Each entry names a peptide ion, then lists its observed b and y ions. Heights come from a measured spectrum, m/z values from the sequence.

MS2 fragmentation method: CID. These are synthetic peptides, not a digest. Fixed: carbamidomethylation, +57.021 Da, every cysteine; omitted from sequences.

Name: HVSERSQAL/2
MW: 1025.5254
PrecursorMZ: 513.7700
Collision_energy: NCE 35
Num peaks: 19
203.139 1 y2
237.135 38 b2
305.159 1 b5^2
324.167 2 b3
331.198 1 y3
395.706 1 y7^2
412.704 33 b7^2
418.230 5 y4
445.241 1 y8^2
448.223 54 b8^2
453.209 2 b4
574.331 3 y5
609.310 3 b5
696.342 1 b6
703.373 8 y6
790.405 100 y7
824.401 3 b7
889.474 42 y8
895.438 1 b8

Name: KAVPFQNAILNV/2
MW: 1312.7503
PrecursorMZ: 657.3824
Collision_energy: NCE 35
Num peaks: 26
200.139 1 b2
232.129 18 y2
299.208 50 b3
336.197 1 b6^2
345.213 22 y3
393.219 1 b7^2
396.261 1 b4
428.737 3 b8^2
458.297 5 y4
485.279 11 b9^2
529.334 4 y5
541.821 29 b10^2
543.329 8 b5
598.843 59 b11^2
643.377 9 y6
671.388 20 b6
771.436 4 y7
785.430 9 b7
856.468 15 b8
918.504 2 y8
969.552 74 b9
1015.557 100 y9
1082.636 77 b10
1114.625 2 y10
1185.663 1 y11
1196.679 2 b11

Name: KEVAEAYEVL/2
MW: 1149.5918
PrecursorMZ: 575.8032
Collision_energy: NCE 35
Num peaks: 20
231.170 9 y2
258.145 1 b2
279.150 1 b5^2
357.213 4 b3
360.213 4 y3
396.200 1 b7^2
428.250 7 b4
460.722 19 b8^2
510.256 100 b9^2
523.276 6 y4
557.293 20 b5
594.313 7 y5
628.330 10 b6
723.356 3 y6
791.393 12 b7
794.393 2 y7
893.461 1 y8
920.436 50 b8
1019.504 33 b9
1022.504 1 y9

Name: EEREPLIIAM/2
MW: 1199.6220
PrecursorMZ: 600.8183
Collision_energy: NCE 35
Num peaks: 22
221.095 13 y2
259.092 1 b2
321.148 1 b5^2
334.180 11 y3
377.690 1 b6^2
415.194 1 b3
434.232 4 b7^2
447.264 2 y4
490.774 39 b8^2
526.293 100 b9^2
536.297 1 y9^2
544.236 3 b4
560.348 1 y5
641.289 1 b5
657.400 2 y6
754.373 3 b6
786.443 1 y7
867.457 31 b7
942.544 1 y8
980.541 30 b8
1051.578 4 b9
1071.587 1 y9

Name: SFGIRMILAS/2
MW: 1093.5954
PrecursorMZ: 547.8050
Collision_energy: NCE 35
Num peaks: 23
177.087 7 y2
235.108 6 b2
281.161 1 b5^2
290.171 7 y3
292.129 2 b3
402.244 1 y7^2
403.223 3 b7^2
403.255 3 y4
405.213 3 b4
430.755 5 y8^2
459.765 12 b8^2
495.284 100 b9^2
504.289 12 y9^2
534.296 5 y5
561.314 2 b5
690.397 7 y6
692.355 3 b6
803.481 1 y7
805.439 26 b7
860.502 14 y8
918.523 33 b8
989.560 5 b9
1007.571 1 y9

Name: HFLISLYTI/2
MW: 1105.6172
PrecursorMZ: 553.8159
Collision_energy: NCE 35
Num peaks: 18
233.150 18 y2
256.155 1 b4^2
285.135 1 b2
299.671 1 b5^2
356.213 1 b6^2
396.213 12 y3
398.219 2 b3
437.745 15 b7^2
488.269 100 b8^2
509.297 25 y4
511.303 10 b4
596.329 5 y5
598.335 2 b5
709.413 1 y6
711.419 17 b6
822.497 1 y7
874.482 39 b7
975.530 18 b8

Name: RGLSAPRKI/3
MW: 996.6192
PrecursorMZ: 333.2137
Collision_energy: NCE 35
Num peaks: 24
132.102 6 y1
164.111 1 b3^2
207.627 5 b4^2
208.653 1 y3^2
214.130 4 b2
243.145 1 b5^2
257.179 58 y4^2
260.197 2 y2
292.698 10 y5^2
327.214 41 b3
336.214 1 y6^2
369.722 9 b7^2
392.756 1 y7^2
414.246 56 b4
416.298 5 y3
421.266 2 y8^2
433.770 66 b8^2
485.283 32 b5
513.351 100 y4
582.336 1 b6
584.388 6 y5
671.420 2 y6
784.504 1 y7
841.525 1 y8

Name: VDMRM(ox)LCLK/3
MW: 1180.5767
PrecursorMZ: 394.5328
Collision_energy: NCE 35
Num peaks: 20
147.113 1 y1
215.103 11 b2
251.626 1 b4^2
260.197 2 y2
267.159 1 y4^2
325.143 2 b5^2
340.677 1 y5^2
346.143 1 b3
418.728 6 y6^2
420.228 3 y3
461.701 2 b7^2
484.248 100 y7^2
502.244 1 b4
518.243 1 b8^2
533.312 4 y4
541.761 97 y8^2
649.280 1 b5
680.347 1 y5
762.364 1 b6
922.394 1 b7

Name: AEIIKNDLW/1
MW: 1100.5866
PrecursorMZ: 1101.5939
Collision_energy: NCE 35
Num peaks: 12
314.171 5 b3
318.181 1 y2
427.255 10 b4
547.251 1 y4
555.350 6 b5
669.393 17 b6
675.346 40 y5
784.420 44 b7
788.430 24 y6
897.504 100 b8
901.514 13 y7
1030.557 1 y8

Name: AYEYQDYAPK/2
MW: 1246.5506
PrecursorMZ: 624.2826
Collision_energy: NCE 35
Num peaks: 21
235.108 31 b2
244.166 32 y2
297.150 1 y5^2
315.203 32 y3
361.179 1 y6^2
364.150 18 b3
442.711 1 y7^2
478.266 13 y4
507.232 18 y8^2
527.214 15 b4
588.764 7 y9^2
593.293 30 y5
655.272 12 b5
721.352 35 y6
770.299 11 b6
884.415 92 y7
933.362 25 b7
1004.400 60 b8
1013.457 100 y8
1101.452 2 b9
1176.521 1 y9

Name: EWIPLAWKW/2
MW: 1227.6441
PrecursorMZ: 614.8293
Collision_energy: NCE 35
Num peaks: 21
205.097 6 y1
295.658 1 y4^2
316.129 14 b2
333.192 42 y2
352.200 1 y5^2
400.726 22 y6^2
429.213 12 b3
457.268 3 y7^2
512.784 1 b8^2
519.271 19 y3
526.266 1 b4
550.308 1 y8^2
590.309 12 y4
639.350 1 b5
703.393 2 y5
710.387 3 b6
800.445 100 y6
896.466 21 b7
913.529 9 y7
1024.562 5 b8
1099.609 1 y8

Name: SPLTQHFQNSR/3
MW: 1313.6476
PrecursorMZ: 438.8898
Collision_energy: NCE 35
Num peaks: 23
175.119 1 y1
185.092 13 b2
262.151 1 y2
298.176 7 b3
326.164 7 y5^2
332.674 3 b6^2
376.194 5 y3
394.694 9 y6^2
399.224 4 b4
406.208 4 b7^2
458.723 7 y7^2
470.238 1 b8^2
504.252 7 y4
509.247 89 y8^2
527.259 1 b9^2
527.282 1 b5
565.789 100 y9^2
614.315 10 y10^2
651.321 6 y5
664.341 3 b6
788.380 3 y6
916.438 1 y7
1017.486 1 y8

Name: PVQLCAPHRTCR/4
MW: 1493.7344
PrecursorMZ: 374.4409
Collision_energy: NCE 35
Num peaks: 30
175.119 1 y1
197.128 10 b2
198.104 1 y4^3
243.791 1 y5^3
276.142 20 y6^3
296.653 2 y4^2
299.821 11 y7^3
325.187 10 b3
335.150 1 y2
353.164 6 y8^3
365.182 7 y5^2
387.538 1 b10^3
390.859 8 y9^3
413.709 100 y6^2
433.545 15 y10^3
436.197 1 y3
438.271 9 b4
440.882 2 b11^3
449.227 33 y7^2
452.229 1 b8^2
466.568 11 y11^3
529.243 25 y8^2
530.279 5 b9^2
585.785 16 y9^2
592.298 1 y4
598.302 7 b5
649.814 2 y10^2
669.339 2 b6
729.357 1 y5
766.392 1 b7

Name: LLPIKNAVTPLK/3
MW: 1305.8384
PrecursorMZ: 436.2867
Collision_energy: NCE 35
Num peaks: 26
147.113 1 y1
179.128 1 y3^2
227.175 13 b2
229.652 1 y4^2
260.197 1 y2
279.186 1 y5^2
324.228 1 b3
340.229 1 b6^2
357.250 1 y3
371.727 1 y7^2
375.747 1 b7^2
425.281 1 b8^2
458.297 1 y4
475.805 1 b9^2
492.316 1 y9^2
524.332 1 b10^2
540.842 100 y10^2
557.366 1 y5
565.407 1 b5
580.874 1 b11^2
597.384 1 y11^2
628.403 1 y6
742.446 1 y7
750.487 1 b7
849.556 1 b8
870.541 1 y8